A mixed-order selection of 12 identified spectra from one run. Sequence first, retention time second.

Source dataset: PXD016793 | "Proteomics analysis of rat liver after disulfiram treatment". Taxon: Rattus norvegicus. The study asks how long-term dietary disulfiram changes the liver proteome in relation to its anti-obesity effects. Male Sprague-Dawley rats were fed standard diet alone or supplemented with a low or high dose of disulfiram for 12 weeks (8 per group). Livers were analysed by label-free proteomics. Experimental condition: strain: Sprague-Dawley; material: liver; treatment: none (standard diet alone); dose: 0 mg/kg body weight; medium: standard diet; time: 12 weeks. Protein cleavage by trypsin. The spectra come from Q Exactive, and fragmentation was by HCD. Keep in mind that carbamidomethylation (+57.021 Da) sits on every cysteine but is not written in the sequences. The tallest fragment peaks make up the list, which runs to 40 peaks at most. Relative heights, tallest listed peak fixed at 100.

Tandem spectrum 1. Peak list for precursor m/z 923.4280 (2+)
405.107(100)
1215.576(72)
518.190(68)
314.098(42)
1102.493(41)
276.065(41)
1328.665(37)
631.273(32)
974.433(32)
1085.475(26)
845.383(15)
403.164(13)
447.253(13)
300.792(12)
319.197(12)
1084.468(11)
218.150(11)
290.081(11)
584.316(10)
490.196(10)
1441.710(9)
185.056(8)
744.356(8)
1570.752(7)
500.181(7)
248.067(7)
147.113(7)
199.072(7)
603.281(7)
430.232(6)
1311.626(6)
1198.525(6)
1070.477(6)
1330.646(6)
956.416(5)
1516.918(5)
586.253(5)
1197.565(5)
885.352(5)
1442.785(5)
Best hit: DCELLLQECTHQTAK (0.99)
Assignments:
147.113 → y(1)
218.150 → y(2)
248.067 → a(2)
276.065 → b(2)
290.081 → int. CE
319.197 → y(3)
403.164 → int. CEL
405.107 → b(3)
430.232 → y(4)-NH3
447.253 → y(4)
490.196 → a(4)
500.181 → b(4)-H2O
518.190 → b(4)
584.316 → y(5)
603.281 → a(5)
631.273 → b(5)
744.356 → b(6)
956.416 → y(8)-H2O
974.433 → y(8)
1085.475 → y(9)-NH3
1102.493 → y(9)
1197.565 → y(10)-H2O
1215.576 → y(10)
1311.626 → y(11)-NH3
1328.665 → y(11)
tR = 72.5 min

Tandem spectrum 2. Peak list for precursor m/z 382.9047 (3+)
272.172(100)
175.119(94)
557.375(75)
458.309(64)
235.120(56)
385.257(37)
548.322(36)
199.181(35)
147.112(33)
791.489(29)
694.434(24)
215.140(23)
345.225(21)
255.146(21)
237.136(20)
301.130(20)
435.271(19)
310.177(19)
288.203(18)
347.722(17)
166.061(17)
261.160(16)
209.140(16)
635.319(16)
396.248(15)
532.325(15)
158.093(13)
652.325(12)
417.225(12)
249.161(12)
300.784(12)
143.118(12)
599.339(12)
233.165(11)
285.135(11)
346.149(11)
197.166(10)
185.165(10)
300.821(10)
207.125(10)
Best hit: ILEPHVIAVR (0.99)
Assignments:
158.093 → y(1)-NH3
175.119 → y(1)
199.181 → a(2)
345.225 → y(3)
347.722 → y(6)++
396.248 → y(7)++
458.309 → y(4)
557.375 → y(5)
694.434 → y(6)
791.489 → y(7)
tR = 78.4 min

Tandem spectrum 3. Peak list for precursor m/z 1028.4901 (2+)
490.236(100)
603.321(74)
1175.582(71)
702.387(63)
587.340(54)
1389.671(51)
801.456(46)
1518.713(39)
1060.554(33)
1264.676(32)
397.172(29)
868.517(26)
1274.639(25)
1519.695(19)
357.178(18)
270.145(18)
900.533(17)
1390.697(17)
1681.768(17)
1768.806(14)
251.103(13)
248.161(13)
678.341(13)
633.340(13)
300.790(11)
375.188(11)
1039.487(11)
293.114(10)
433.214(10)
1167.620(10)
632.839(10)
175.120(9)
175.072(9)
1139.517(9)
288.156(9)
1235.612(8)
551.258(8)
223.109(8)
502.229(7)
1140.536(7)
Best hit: SSLSYEDVDCVVVIGGNSR (0.99)
Assignments:
175.072 → b(2)
175.120 → y(1)
223.109 → int. SY-CO
251.103 → int. SY
270.145 → b(3)-H2O
288.156 → b(3)
293.114 → int. YE
357.178 → b(4)-H2O
375.188 → b(4)
433.214 → y(4)
490.236 → y(5)
603.321 → y(6)
702.387 → y(7)
801.456 → y(8)
900.533 → y(9)
1060.554 → y(10)
1175.582 → y(11)
1274.639 → y(12)
1389.671 → y(13)
1518.713 → y(14)
1681.768 → y(15)
1768.806 → y(16)
tR = 109.8 min

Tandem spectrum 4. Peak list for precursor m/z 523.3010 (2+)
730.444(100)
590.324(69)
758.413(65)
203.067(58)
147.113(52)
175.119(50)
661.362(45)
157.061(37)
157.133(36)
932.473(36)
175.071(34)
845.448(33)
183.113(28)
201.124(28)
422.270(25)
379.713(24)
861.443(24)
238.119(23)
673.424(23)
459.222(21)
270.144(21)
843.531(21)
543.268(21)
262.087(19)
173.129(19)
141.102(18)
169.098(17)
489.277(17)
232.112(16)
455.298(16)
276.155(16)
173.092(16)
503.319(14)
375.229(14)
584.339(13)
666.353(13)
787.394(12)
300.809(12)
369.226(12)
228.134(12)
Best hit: SDLGGIKVEK (0.90)
Assignments:
147.113 → y(1)
175.071 → a(2)
203.067 → b(2)
228.134 → int. LGG
276.155 → y(2)
375.229 → y(3)
422.270 → y(8)++
503.319 → y(4)
673.424 → y(6)
730.444 → y(7)
843.531 → y(8)
Likely co-fragmented peptide: LSSPATLNSR, charge 2, m/z 523.28; its peaks: y(1) 175.119, b(2) 201.124, y(4) 489.277, y(5) 590.324, y(6) 661.362, y(7) 758.413, y(8) 845.448
tR = 50.3 min

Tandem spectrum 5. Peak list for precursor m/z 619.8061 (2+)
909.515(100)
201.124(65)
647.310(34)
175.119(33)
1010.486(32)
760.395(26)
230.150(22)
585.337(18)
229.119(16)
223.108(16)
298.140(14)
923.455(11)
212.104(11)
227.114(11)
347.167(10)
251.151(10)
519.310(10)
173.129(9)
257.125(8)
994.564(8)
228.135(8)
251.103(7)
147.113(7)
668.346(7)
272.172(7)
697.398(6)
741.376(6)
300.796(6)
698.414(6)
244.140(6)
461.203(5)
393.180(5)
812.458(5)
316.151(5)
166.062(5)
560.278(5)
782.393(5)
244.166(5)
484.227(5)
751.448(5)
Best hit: DISYLSQQER (0.99)
Assignments:
175.119 → y(1)
201.124 → a(2)
223.108 → int. SY-CO
229.119 → b(2)
251.103 → int. SY
257.125 → int. QQ
298.140 → b(3)-H2O
316.151 → b(3)
461.203 → b(4)-H2O
560.278 → y(4)
647.310 → y(5)
760.395 → y(6)
923.455 → y(7)
1010.486 → y(8)
tR = 65.4 min

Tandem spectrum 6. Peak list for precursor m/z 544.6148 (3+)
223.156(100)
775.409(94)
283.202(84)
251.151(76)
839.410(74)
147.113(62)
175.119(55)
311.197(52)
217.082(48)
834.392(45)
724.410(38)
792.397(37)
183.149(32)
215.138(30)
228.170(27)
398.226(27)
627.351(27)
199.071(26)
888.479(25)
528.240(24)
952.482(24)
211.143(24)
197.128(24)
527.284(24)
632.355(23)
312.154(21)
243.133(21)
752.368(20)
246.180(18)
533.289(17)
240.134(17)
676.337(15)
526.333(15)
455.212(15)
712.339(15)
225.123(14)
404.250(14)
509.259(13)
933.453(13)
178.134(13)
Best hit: KPLEDEKCVESAVK (0.99)
Assignments:
147.113 → y(1)
228.170 → y(2)-H2O
246.180 → y(2)
404.250 → y(4)
533.289 → y(5)
632.355 → y(6)
712.339 → b(6)
752.368 → y(13)++
792.397 → y(7)
tR = 45.9 min

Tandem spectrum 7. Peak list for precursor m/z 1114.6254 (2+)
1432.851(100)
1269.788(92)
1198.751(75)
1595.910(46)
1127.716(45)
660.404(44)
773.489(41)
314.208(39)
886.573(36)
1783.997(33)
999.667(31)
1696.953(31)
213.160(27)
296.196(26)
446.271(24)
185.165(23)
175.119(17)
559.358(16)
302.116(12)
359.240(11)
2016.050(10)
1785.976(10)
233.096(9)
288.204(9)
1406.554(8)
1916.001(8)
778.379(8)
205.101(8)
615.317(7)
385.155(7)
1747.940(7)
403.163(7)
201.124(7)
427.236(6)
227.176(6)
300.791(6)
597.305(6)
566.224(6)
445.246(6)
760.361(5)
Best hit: LVTMSTYYAAQLLLTLSALR (0.99)
Assignments:
175.119 → y(1)
185.165 → a(2)
201.124 → int. VT
205.101 → int. TM-CO
213.160 → b(2)
227.176 → int. LL
233.096 → int. TM
288.204 → y(2)
296.196 → b(3)-H2O
314.208 → b(3)
359.240 → y(3)
427.236 → b(4)-H2O
445.246 → b(4)
446.271 → y(4)
559.358 → y(5)
615.317 → b(6)-H2O
660.404 → y(6)
773.489 → y(7)
778.379 → b(7)-H2O
886.573 → y(8)
1127.716 → y(10)
1198.751 → y(11)
1269.788 → y(12)
1432.851 → y(13)
1595.910 → y(14)
1696.953 → y(15)
1783.997 → y(16)
tR = 136.7 min

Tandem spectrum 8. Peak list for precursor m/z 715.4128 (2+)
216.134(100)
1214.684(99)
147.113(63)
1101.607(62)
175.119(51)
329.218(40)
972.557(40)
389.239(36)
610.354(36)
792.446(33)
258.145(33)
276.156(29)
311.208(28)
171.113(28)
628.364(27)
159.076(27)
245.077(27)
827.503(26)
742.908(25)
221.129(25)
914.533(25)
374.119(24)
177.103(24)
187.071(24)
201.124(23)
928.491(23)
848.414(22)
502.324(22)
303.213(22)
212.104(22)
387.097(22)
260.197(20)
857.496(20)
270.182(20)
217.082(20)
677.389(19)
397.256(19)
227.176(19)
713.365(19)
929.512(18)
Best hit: SKLEDEILLLEK (0.99)
Assignments:
147.113 → y(1)
216.134 → b(2)
217.082 → int. ED-CO
227.176 → int. IL
245.077 → int. ED
258.145 → y(2)-H2O
276.156 → y(2)
311.208 → b(3)-H2O
329.218 → b(3)
374.119 → int. EDE
389.239 → y(3)
502.324 → y(4)
928.491 → b(8)
972.557 → y(8)
1101.607 → y(9)
1214.684 → y(10)
tR = 109.2 min

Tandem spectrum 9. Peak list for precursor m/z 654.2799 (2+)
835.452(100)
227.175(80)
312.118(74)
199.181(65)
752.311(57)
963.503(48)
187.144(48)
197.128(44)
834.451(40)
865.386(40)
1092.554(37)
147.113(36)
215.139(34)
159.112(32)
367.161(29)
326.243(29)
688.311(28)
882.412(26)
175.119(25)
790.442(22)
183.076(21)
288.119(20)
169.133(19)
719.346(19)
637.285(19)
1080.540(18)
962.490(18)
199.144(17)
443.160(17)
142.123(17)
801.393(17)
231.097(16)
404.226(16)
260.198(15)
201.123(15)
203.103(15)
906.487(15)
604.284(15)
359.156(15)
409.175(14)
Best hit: (pyro)-QAEMLDDLM(ox)DK (0.99)
Assignments:
147.113 → y(1)
183.076 → b(2)
312.118 → b(3)
409.175 → y(3)
443.160 → b(4)
637.285 → y(5)
688.311 → y(6)-CH4SO
752.311 → y(6)
801.393 → y(7)-CH4SO
tR = 108.1 min

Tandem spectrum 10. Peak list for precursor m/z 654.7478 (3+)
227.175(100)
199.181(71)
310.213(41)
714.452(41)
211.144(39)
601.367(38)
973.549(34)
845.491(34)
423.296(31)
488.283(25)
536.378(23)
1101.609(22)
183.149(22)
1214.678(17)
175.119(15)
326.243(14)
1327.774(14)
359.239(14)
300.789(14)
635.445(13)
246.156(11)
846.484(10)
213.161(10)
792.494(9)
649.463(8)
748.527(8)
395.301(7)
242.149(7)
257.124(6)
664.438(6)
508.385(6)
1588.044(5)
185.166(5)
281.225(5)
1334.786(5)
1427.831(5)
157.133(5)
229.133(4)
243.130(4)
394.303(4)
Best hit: ILVPLVLLQQMLLELAR (0.99)
Assignments:
175.119 → y(1)
183.149 → int. PL-CO
185.166 → int. LV-CO
199.181 → a(2)
211.144 → int. PL
213.161 → int. LV
227.175 → b(2)
229.133 → y(2)-NH3
242.149 → int. LQ
246.156 → y(2)
257.124 → int. QQ
310.213 → int. LVP
326.243 → b(3)
359.239 → y(3)
395.301 → a(4)
423.296 → b(4)
488.283 → y(4)
508.385 → a(5)
536.378 → b(5)
601.367 → y(5)
635.445 → b(6)
664.438 → int. PLVLLQ
714.452 → y(6)
748.527 → b(7)
845.491 → y(7)
973.549 → y(8)
1101.609 → y(9)
1214.678 → y(10)
1327.774 → y(11)
tR = 137.7 min

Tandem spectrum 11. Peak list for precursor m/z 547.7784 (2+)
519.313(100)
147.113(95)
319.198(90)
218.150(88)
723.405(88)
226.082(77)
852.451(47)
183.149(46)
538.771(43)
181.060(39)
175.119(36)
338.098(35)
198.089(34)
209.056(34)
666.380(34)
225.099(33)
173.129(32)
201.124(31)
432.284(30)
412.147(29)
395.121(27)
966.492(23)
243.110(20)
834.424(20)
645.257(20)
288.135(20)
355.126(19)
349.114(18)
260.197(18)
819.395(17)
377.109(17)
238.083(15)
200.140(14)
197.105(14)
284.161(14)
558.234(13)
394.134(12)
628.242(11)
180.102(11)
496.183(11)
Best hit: QNEGFSLTAK (0.99)
Assignments:
147.113 → y(1)
200.140 → y(2)-H2O
201.124 → y(2)-NH3
218.150 → y(2)
225.099 → b(2)-H2O
226.082 → b(2)-NH3
243.110 → b(2)
319.198 → y(3)
355.126 → b(3)-NH3
412.147 → b(4)-NH3
432.284 → y(4)
519.313 → y(5)
538.771 → prec-H2O++
558.234 → b(5)-H2O
645.257 → b(6)-H2O
666.380 → y(6)
723.405 → y(7)
852.451 → y(8)
966.492 → y(9)
tR = 62.5 min

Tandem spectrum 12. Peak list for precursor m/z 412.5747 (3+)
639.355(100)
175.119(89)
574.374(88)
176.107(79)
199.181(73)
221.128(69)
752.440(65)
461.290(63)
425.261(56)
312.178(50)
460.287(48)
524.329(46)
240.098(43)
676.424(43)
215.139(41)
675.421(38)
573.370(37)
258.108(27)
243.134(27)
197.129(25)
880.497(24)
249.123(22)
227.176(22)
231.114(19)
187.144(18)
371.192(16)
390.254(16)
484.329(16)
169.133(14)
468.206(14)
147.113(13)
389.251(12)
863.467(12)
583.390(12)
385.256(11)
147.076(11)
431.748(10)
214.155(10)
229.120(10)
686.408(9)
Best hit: ILEQIDVIHR (0.99)
Assignments:
175.119 → y(1)
199.181 → a(2)
227.176 → b(2)
312.178 → y(2)
371.192 → int. LEQ
425.261 → y(3)
431.748 → y(7)-H2O++
524.329 → y(4)
639.355 → y(5)
752.440 → y(6)
863.467 → y(7)-NH3
880.497 → y(7)
tR = 85.0 min